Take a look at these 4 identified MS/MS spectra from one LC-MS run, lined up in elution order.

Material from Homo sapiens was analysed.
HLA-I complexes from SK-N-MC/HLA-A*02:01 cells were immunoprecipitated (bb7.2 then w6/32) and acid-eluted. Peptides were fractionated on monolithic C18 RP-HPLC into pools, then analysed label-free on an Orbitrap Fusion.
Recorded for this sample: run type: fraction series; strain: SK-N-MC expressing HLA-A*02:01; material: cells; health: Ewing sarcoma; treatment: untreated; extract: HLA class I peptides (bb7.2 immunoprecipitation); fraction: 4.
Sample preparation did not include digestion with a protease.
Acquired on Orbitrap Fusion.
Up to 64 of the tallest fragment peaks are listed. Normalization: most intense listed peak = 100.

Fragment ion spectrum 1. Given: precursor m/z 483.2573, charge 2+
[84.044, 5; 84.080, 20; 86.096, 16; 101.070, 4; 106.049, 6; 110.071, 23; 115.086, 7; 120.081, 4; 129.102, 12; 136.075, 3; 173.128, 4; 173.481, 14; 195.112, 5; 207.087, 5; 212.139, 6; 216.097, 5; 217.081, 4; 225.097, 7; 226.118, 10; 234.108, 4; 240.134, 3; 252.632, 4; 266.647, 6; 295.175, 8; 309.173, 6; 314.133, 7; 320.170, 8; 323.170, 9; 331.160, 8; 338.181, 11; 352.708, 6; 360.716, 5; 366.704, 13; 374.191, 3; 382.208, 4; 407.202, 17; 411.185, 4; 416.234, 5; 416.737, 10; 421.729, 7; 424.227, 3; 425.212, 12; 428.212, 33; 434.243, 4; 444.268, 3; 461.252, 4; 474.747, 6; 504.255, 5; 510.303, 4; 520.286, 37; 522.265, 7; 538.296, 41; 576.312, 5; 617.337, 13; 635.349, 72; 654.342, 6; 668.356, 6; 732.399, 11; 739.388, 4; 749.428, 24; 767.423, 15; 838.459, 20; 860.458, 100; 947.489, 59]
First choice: SLHSLPPQS (highly likely, 95%)
Ions assigned: 84.044: imm Q-NH3, 86.096: imm L/I, 101.070: imm Q, 106.049: y1, 110.071: imm H, 173.128: a2, 195.112: int PP, 207.087: int HS-H2O, 216.097: y2-H2O, 217.081: y2-NH3, 225.097: int HS, 226.118: int PQ, 234.108: y2, 309.173: b6-H2O 2+, 314.133: y3-NH3, 320.170: b3-H2O, 323.170: int PPQ, 331.160: y3, 338.181: b3, 366.704: b7 2+, 374.191: y7-H2O 2+, 407.202: b4-H2O, 411.185: y4-NH3, 421.729: b8-H2O 2+, 425.212: b4, 428.212: y4, 510.303: a5, 520.286: b5-H2O, 538.296: b5, 617.337: b6-H2O, 635.349: b6, 732.399: b7, 860.458: b8

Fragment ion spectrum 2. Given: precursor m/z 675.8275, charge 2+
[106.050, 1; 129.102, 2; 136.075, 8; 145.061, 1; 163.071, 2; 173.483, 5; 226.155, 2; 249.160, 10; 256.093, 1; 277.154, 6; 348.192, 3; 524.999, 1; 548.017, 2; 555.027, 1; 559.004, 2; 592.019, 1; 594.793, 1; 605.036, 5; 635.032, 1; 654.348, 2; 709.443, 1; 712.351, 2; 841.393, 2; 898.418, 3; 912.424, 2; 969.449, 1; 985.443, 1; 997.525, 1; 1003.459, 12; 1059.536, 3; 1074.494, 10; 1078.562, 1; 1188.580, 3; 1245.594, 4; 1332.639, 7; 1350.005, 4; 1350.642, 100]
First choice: YLAPKIEDEEGS (highly likely, 90%)
Ions assigned: 106.050: y1, 136.075: imm Y, 145.061: y2-H2O, 163.071: y2, 249.160: a2, 277.154: b2, 348.192: b3, 594.793: b10 2+, 712.351: int PKIEDE, 985.443: y9-H2O, 1003.459: y9, 1059.536: b9, 1074.494: y10, 1188.580: b10, 1245.594: b11, 1350.642: p

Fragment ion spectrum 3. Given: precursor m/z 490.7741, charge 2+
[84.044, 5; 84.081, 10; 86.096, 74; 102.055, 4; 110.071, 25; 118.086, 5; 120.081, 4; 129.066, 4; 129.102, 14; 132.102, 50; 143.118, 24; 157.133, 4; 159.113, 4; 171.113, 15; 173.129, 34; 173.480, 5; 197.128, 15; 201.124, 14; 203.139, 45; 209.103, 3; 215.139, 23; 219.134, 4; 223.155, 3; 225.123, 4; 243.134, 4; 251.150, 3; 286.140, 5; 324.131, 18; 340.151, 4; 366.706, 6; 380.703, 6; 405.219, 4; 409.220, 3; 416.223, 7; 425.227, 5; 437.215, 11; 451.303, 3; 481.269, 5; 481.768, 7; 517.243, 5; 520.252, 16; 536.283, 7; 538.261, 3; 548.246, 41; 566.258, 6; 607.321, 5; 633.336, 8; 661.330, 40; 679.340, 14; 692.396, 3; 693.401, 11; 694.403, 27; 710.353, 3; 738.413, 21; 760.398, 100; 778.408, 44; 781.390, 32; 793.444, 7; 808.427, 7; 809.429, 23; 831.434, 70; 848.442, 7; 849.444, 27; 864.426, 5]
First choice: EIDAHLVAL (highly likely, 90%)
Ions assigned: 84.044: imm E-H2O, 86.096: imm L/I, 102.055: a1, 110.071: imm H, 132.102: y1, 143.118: int VA-CO, 171.113: int VA, 203.139: y2, 209.103: int AH, 215.139: a2, 223.155: int HL-CO, 225.123: b2-H2O, 243.134: b2, 251.150: int HL, 324.131: int DAH, 340.151: b3-H2O, 380.703: b7-H2O 2+, 416.223: b8-H2O 2+, 425.227: b8 2+, 437.215: int IDAH, 481.768: p-H2O 2+, 538.261: a5, 548.246: b5-H2O, 566.258: b5, 661.330: b6-H2O, 679.340: b6, 738.413: y7, 760.398: b7-H2O, 778.408: b7, 831.434: b8-H2O, 849.444: b8

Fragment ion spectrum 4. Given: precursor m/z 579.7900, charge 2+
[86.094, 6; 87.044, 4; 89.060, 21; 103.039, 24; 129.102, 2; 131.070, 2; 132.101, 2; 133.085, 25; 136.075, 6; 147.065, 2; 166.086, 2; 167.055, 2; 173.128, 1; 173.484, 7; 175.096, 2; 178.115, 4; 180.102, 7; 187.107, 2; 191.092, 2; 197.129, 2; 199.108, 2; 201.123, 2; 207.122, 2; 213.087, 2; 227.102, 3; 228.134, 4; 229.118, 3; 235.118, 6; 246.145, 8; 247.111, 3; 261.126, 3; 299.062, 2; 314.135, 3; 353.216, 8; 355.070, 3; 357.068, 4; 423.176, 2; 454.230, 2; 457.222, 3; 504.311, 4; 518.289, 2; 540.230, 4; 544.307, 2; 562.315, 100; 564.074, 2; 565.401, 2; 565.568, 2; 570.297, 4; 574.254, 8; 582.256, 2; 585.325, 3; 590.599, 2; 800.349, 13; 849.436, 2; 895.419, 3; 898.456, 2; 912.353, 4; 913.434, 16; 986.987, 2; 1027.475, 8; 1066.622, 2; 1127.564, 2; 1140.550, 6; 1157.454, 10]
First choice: IM(ox)PDTPEINL (highly likely, 95%)
Ions assigned: 132.101: y1, 197.129: b2-CH4SO, 228.134: y2-H2O, 229.118: y2-NH3, 246.145: y2, 261.126: b2, 574.254: b5, 585.325: y5, 800.349: b7, 849.436: b8-CH4SO, 895.419: b8-H2O, 898.456: y8, 913.434: b8, 1027.475: b9